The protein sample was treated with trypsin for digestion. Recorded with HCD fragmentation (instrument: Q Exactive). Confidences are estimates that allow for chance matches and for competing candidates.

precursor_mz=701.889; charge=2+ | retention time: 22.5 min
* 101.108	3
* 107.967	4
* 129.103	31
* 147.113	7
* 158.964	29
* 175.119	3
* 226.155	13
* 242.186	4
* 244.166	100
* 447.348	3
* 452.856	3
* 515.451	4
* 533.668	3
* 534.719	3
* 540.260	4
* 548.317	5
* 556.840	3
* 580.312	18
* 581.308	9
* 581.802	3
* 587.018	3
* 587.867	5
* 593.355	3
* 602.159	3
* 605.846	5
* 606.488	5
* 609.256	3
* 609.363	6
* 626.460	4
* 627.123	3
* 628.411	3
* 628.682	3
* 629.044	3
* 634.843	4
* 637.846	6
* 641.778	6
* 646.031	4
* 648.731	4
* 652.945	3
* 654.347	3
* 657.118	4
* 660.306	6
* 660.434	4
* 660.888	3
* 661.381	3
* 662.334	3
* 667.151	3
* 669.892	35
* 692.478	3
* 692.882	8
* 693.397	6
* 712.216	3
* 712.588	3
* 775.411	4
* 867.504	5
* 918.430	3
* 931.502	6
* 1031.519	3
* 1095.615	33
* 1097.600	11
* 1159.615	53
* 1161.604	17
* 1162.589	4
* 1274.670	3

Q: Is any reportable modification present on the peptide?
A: Yes, it bears oxidation on M8.

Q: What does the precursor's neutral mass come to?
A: The m/z less the proton mass (1.00728), all multiplied by 2, is 1401.763 Da.

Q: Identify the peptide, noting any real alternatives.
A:
1. KLTEGVLM(+15.99)RDPK	99%

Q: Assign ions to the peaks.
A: 147.113 = y1; 244.166 = y2; 662.334 = y5; 775.411 = y6; 931.502 = y8; 1161.604 = y10; 581.308 = y10²⁺; 1274.670 = y11; 637.846 = y11²⁺; 242.186 = b2; 1159.615 = b10; 580.312 = b10²⁺; 129.103 = y1-H2O; 226.155 = y2-H2O; 867.504 = y8-CH4SO; 1097.600 = y10-CH4SO; 605.846 = y11-CH4SO²⁺; 1095.615 = b10-CH4SO; 101.108 = a1; 669.892 = prec-CH4SO²⁺; 692.882 = prec-H2O²⁺

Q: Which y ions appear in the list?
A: y1, y2, y5, y6, y8, y10 and y11.

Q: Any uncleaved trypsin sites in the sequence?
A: Yes, 2: after K1 and R9.